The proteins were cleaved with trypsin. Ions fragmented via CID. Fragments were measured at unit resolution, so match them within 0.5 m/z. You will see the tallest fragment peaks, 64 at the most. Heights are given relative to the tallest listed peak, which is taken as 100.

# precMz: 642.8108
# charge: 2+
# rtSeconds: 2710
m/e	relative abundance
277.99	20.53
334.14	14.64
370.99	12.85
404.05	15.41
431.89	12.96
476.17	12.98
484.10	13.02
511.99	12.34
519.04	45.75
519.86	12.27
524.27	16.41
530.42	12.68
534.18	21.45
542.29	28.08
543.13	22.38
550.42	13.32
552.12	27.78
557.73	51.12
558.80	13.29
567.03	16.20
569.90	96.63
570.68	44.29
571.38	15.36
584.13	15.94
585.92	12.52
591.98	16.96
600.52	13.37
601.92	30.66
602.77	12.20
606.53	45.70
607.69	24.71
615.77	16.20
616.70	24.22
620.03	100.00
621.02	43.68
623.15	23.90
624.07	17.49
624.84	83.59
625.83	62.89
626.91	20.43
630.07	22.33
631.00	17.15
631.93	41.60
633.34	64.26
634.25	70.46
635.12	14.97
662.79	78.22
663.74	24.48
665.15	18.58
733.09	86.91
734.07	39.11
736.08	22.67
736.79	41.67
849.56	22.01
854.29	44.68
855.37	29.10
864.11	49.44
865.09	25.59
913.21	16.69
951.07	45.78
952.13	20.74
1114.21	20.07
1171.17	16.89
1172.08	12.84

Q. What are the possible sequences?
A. {"IGYSMITDAEGK": "99%"}

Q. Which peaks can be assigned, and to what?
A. 620.03 y6, 733.09 y7, 633.34 parent-H2O++, 557.73 y10++, 864.11 y8, 951.07 y9, 519.04 y5, 621.02 y6 isotope, 734.07 y7 isotope, 552.12 b5, 865.09 y8 isotope, 1114.21 y10, 665.15 b6, 1171.17 y11, 404.05 y4, 334.14 b3, 476.17 y9++, 1172.08 y11 isotope, 519.86 y5 isotope

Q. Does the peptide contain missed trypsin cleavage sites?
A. No, none.